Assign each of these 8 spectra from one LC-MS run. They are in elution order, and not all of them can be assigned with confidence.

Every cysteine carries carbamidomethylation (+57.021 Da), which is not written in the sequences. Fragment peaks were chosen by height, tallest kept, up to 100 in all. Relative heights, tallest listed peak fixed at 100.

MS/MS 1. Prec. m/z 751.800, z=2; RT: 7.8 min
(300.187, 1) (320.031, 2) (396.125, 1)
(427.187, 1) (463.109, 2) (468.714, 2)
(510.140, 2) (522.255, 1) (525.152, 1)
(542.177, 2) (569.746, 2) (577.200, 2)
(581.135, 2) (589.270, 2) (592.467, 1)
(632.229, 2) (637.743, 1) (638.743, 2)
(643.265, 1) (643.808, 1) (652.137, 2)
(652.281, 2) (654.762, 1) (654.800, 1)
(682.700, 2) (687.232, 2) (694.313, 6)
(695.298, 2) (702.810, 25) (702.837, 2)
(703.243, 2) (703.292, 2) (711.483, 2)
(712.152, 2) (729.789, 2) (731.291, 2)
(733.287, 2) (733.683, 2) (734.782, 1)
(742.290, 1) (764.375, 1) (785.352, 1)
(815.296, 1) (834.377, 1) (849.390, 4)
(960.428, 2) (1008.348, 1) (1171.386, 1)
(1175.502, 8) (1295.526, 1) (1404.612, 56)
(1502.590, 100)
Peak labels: 427.187 is b4-H3PO4 | 525.152 is b4 | 637.743 is y11++ | 643.265 is b6-H3PO4 | 702.810 is precursor-H3PO4++ | 815.296 is b8-H3PO4 | 849.390 is y8 | 960.428 is y9-H2O | 1171.386 is b10 | 1502.590 is precursor
ID: VES(+79.97)EESGDEEGKK
Match confidence: strong
Not ruled out: n/a
Share of listed intensity explained: 51%
Backbone bonds with an ion: 4 of 12
Measured neutral mass: 1501.585 Da

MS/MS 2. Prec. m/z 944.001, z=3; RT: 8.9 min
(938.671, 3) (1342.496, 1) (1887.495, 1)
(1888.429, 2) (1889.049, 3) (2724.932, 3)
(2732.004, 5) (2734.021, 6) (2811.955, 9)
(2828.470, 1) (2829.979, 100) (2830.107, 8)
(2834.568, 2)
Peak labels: 2724.932 is b22 | 2829.979 is precursor
ID: EEKREEDEENDNDNES(+79.97)DHDEADS
Match confidence: weak
Not ruled out: EEKREEDEENDNDNESDHDEADS(+79.97), very weak
Same sequence; the site is what is uncertain.
Measured neutral mass: 2828.981 Da

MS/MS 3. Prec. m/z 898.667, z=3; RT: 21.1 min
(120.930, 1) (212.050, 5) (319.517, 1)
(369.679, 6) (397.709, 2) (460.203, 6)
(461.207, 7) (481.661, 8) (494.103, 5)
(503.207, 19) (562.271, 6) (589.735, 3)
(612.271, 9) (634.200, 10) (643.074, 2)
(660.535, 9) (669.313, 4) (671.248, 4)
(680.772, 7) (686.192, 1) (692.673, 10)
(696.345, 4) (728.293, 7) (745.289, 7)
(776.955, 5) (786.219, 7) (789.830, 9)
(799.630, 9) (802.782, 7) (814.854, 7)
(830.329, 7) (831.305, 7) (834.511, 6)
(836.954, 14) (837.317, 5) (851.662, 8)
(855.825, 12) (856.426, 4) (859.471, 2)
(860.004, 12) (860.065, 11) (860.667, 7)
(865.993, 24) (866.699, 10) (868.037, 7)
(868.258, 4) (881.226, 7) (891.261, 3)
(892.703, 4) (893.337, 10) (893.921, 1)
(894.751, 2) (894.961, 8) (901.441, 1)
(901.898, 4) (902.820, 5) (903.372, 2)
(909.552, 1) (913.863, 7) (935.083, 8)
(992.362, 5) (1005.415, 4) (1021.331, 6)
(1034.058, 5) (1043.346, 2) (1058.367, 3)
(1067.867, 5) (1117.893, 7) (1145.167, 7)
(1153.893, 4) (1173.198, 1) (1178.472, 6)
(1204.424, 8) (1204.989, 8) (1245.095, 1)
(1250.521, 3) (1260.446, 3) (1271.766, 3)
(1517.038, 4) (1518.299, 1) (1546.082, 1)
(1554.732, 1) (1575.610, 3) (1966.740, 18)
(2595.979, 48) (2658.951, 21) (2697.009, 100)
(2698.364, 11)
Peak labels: 369.679 is y6-H3PO4++ | 460.203 is b5 | 589.735 is y10++ | 669.313 is y5 | 865.993 is precursor-H3PO4+++ | 1058.367 is y18-H2O++ | 1117.893 is y19++ | 1178.472 is y10 | 1260.446 is b23++ | 1966.740 is y17
ID: VSTGDTS(+79.97)PCGTEEDSSPAS(+79.97)PMHER
Match confidence: weak
Not ruled out: VSTGDTS(+79.97)PCGTEEDSS(+79.97)PASPMHER, very weak; VSTGDTS(+79.97)PCGTEEDS(+79.97)SPASPMHER, very weak; VSTGDT(+79.97)SPCGTEEDSSPAS(+79.97)PMHER, very weak
Same sequence; the site is what is uncertain.
Measured neutral mass: 2692.979 Da

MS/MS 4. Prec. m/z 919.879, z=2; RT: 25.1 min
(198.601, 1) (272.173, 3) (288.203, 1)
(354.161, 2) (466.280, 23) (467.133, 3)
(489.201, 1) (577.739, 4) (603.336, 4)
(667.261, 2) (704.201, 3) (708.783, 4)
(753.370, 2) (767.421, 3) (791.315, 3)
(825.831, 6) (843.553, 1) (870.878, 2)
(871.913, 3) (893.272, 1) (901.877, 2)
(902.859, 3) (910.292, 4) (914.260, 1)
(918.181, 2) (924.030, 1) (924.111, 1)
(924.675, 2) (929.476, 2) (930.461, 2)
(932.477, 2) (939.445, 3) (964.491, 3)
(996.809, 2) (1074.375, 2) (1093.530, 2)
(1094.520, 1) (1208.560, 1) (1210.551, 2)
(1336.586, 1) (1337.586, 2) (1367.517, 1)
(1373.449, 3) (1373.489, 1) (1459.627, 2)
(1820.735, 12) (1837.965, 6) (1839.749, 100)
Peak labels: 272.173 is y2 | 466.280 is y4 | 603.336 is y5 | 667.261 is b6 | 708.783 is y10++ | 825.831 is y12++ | 870.878 is precursor-H3PO4++ | 910.292 is b7 | 929.476 is y7 | 1373.489 is b10
ID: STAYEDY(+79.97)YYHPPPR
Match confidence: moderate
Not ruled out: STAY(+79.97)EDYYYHPPPR, very weak
Same sequence; the site is what is uncertain.
Measured neutral mass: 1837.743 Da

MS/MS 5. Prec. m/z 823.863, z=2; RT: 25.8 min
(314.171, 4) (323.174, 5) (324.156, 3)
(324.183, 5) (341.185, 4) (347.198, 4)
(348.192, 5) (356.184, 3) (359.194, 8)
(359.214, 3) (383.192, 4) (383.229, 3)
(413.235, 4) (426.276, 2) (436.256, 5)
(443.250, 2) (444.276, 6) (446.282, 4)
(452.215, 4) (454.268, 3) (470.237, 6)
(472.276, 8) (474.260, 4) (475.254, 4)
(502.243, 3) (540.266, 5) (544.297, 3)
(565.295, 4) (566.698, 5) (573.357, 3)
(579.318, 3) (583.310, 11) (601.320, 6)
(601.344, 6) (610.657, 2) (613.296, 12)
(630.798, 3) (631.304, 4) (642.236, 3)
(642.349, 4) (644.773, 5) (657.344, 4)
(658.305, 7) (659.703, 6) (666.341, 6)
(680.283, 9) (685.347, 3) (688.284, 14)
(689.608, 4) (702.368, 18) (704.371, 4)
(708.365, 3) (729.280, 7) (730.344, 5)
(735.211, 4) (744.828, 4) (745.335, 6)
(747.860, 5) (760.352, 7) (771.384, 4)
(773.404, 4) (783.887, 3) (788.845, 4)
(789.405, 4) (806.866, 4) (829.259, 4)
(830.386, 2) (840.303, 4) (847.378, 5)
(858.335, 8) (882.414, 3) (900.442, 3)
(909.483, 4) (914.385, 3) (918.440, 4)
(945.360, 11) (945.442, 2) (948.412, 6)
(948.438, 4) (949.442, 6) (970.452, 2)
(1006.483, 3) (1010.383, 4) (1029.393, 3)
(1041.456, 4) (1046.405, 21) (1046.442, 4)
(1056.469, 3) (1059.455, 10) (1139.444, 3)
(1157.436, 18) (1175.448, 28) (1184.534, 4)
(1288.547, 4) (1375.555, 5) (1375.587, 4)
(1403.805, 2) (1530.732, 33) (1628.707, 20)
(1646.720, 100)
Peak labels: 341.185 is b4-H2O | 347.198 is y3 | 359.194 is b4 | 443.250 is int LSLE | 454.268 is b5-H2O | 472.276 is b5 | 475.254 is y4 | 583.310 is b6-H2O | 601.320 is b6 | 631.304 is y6-H3PO4 | 644.773 is y11++ | 688.284 is y12++ | 702.368 is b7 | 729.280 is y6 | 744.828 is y13++ | 745.335 is y13++ isotope | 760.352 is y7-H3PO4 | 771.384 is b8-H2O | 789.405 is b8 | 840.303 is y7-H2O | 847.378 is y8-H3PO4 | 858.335 is y7 | 900.442 is b9-H2O | 918.440 is b9 | 945.360 is y8 | 948.438 is y9-H3PO4 | 1029.393 is y9-NH3 | 1046.405 is y9 | 1157.436 is y10-H2O | 1175.448 is y10 | 1288.547 is y11 | 1375.555 is y12 | 1646.720 is precursor
ID: ASLSLETSES(+79.97)SQEAK
Match confidence: weak
Not ruled out: ASLSLETSESS(+79.97)QEAK, weak
Same sequence; the site is what is uncertain.
Measured neutral mass: 1645.711 Da

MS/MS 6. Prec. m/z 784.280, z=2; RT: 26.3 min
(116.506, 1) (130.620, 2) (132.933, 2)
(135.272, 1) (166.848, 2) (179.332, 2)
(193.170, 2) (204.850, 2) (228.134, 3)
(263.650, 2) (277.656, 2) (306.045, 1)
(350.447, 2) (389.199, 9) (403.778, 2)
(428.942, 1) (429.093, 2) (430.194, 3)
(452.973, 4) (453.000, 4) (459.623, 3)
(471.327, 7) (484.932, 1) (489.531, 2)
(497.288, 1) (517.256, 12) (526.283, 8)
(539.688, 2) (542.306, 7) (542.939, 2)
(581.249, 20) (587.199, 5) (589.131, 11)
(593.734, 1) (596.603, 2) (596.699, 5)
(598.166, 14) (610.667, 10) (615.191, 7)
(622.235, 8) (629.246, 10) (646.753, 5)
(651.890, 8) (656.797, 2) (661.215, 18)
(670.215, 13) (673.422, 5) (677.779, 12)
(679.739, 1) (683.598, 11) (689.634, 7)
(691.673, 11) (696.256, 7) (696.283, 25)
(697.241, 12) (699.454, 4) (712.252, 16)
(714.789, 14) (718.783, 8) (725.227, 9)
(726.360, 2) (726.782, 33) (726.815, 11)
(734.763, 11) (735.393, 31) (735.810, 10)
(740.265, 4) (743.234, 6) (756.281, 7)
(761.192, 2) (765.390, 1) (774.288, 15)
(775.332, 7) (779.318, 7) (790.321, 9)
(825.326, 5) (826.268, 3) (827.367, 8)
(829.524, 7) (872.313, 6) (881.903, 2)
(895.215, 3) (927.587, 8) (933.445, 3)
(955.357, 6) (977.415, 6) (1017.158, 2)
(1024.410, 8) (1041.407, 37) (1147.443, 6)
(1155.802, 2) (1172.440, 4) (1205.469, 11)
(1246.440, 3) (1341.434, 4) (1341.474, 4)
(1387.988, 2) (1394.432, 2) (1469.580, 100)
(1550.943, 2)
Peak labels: 389.199 is y3-CH4SO | 517.256 is y4-CH4SO | 661.215 is y10-H2O++ | 677.779 is y11-H3PO4++ | 696.283 is y5 | 725.227 is b6-H2O | 743.234 is b6 | 825.326 is y6 | 1041.407 is y8 | 1172.440 is y9
ID: DLS(+79.97)MSEEDQM(+15.99)MR
Match confidence: weak
Not ruled out: DLS(+79.97)MSEEDQMM(+15.99)R, weak
Same sequence; the site is what is uncertain.
Measured neutral mass: 1566.545 Da

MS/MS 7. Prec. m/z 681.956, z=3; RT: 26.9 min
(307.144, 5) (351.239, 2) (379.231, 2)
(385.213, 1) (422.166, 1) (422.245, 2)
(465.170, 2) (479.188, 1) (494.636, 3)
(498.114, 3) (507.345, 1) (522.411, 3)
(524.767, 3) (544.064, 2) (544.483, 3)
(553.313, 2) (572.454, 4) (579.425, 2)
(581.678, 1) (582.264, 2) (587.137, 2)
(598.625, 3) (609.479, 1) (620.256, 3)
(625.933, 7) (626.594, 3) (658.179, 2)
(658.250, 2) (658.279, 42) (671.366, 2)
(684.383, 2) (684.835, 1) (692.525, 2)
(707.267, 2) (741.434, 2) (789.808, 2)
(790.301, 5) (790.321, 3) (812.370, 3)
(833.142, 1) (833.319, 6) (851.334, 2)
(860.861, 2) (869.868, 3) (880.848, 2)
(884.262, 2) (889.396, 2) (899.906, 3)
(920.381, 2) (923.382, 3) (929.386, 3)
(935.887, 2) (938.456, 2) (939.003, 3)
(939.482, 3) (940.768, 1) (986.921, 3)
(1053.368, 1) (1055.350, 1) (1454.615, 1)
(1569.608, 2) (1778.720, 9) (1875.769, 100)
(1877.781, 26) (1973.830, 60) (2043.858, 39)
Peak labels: 307.144 is y2 | 351.239 is a4 | 379.231 is b4 | 422.166 is y3 | 658.279 is y16+++ | 789.808 is y12++ | 833.319 is y13++ | 880.848 is y14-H2O++ | 929.386 is y15-H2O++ | 986.921 is y16++ | 1778.720 is y14 | 1875.769 is y15 | 2043.858 is precursor
ID: APPLSSSTIHY(+79.97)ECVDCK
Match confidence: moderate
Not ruled out: n/a
Measured neutral mass: 2042.846 Da

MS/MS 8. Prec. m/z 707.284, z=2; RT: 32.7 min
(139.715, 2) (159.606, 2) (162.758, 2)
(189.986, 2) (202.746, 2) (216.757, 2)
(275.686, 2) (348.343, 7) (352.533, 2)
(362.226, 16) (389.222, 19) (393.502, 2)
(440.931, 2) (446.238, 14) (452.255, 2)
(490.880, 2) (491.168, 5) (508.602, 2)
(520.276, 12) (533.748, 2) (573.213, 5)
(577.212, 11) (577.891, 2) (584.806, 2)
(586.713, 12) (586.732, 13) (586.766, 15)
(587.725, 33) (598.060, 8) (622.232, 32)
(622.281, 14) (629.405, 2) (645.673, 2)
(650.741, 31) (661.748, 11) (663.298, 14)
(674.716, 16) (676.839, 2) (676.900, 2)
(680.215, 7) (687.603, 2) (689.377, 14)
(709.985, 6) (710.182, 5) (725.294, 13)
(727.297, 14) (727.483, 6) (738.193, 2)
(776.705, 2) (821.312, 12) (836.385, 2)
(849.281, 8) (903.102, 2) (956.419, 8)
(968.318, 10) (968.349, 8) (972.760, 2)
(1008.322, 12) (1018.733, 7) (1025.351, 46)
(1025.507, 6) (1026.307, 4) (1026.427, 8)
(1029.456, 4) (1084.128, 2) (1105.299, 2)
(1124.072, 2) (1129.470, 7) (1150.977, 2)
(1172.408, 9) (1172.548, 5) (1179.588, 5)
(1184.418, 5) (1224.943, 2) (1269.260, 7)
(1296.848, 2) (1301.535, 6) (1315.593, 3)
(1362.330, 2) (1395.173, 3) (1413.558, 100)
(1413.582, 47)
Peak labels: 389.222 is b4 | 446.238 is b5 | 586.713 is y9++ | 622.232 is y10++ | 650.741 is y11++ | 725.294 is y6 | 968.318 is y7 | 1008.322 is y8-NH3 | 1025.351 is y8 | 1172.408 is y9 | 1413.558 is precursor
ID: IGAFGY(+79.97)MECSAK
Match confidence: very strong
Not ruled out: n/a
Share of listed intensity explained: 40%
Backbone bonds with an ion: 6 of 11
Measured neutral mass: 1412.553 Da

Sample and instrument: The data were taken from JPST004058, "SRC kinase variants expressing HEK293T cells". The material is from Homo sapiens. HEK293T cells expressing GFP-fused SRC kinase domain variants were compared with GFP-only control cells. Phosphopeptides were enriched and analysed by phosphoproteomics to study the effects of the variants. Sample conditions: strain: HEK293T; material: cell lysate; extract: TiO2 phosphopeptide enrichment. Proteolytic enzyme: trypsin.